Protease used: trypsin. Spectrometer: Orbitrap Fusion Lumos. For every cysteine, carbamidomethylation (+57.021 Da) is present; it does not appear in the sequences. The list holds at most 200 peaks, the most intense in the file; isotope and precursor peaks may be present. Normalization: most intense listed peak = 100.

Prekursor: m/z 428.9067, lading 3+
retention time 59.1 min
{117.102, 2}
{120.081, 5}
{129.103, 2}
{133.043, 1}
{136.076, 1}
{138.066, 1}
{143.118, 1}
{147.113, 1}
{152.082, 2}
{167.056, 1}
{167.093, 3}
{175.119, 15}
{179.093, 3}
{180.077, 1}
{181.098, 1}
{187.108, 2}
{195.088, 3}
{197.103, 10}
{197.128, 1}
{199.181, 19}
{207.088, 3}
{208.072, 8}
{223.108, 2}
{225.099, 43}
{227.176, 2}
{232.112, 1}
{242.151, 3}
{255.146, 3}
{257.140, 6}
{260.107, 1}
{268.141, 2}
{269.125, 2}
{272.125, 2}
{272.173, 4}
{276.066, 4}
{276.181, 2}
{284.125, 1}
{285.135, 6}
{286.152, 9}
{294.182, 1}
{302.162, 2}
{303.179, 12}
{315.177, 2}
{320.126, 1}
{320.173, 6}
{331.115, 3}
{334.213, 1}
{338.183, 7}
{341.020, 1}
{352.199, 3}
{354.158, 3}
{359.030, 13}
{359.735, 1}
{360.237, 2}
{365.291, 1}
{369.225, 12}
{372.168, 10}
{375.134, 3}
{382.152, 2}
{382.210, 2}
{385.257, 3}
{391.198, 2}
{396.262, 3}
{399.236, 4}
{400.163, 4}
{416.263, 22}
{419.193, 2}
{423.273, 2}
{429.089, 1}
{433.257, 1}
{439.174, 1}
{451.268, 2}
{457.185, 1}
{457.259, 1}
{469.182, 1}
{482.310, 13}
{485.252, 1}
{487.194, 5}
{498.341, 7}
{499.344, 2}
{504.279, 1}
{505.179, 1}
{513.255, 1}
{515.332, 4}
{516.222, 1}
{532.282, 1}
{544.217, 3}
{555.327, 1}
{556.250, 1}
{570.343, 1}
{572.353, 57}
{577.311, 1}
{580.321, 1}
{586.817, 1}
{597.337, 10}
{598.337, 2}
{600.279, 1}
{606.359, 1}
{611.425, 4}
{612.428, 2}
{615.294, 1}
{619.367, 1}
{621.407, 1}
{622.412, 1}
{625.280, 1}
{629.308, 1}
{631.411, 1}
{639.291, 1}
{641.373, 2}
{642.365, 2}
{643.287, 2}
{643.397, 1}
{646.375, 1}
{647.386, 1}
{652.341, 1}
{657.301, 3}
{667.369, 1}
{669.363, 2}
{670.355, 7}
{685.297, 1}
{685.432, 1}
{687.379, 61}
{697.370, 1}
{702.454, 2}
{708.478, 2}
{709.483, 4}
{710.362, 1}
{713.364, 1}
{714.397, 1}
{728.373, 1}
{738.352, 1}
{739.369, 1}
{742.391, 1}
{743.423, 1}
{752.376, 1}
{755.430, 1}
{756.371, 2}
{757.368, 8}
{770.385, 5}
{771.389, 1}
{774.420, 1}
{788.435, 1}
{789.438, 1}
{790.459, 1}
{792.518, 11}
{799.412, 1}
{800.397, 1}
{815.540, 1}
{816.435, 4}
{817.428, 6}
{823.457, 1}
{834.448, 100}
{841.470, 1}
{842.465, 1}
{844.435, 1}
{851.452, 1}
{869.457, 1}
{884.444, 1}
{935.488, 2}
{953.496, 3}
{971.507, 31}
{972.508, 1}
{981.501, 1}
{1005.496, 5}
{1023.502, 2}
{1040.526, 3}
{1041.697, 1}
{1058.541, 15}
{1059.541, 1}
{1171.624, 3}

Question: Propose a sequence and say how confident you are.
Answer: LISHFN(+0.98)GVIQR
Probability: 99%

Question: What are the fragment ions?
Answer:
175.119  y1 +R
303.179  y2 +Q
416.263  y3 +I
515.332  y4 +V
572.353  y5 +G
687.379  y6 +N(+0.98)
834.448  y7 +F
971.507  y8 +H
1058.541  y9 +S
1171.624  y10 +I
227.176  b2 +LI
451.268  b4 +SH
713.364  b6 +FN(+0.98)
770.385  b7 +G
869.457  b8 +V
286.152  y2-NH3
399.236  y3-NH3
555.327  y5-NH3
670.355  y6-NH3
817.428  y7-NH3
1040.526  y9-H2O
577.311  y10-H2O(2+)
433.257  b4-H2O
580.321  b5-H2O
752.376  b7-H2O
199.181  a2
423.273  a4
742.391  a7
197.103  SH-CO internal
207.088  SH-H2O internal
225.099  SH internal
242.151  IQ internal
257.140  HF-CO internal
272.125  N(+0.98)GV internal
285.135  HF internal
320.126  FN(+0.98)G internal
320.173  ISH-H2O internal
338.183  ISH internal
354.158  SHF-H2O internal
372.168  SHF internal
400.163  HFN(+0.98) internal
419.193  FN(+0.98)GV internal
457.185  HFN(+0.98)G internal
485.252  ISHF internal
487.194  SHFN(+0.98) internal
120.081  Imm-F
771.389  b7 iso1
972.508  y8 iso1
1059.541  y9 iso1

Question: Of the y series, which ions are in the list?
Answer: y1, y2, y3, y4, y5, y6, y7, y8, y9 and y10.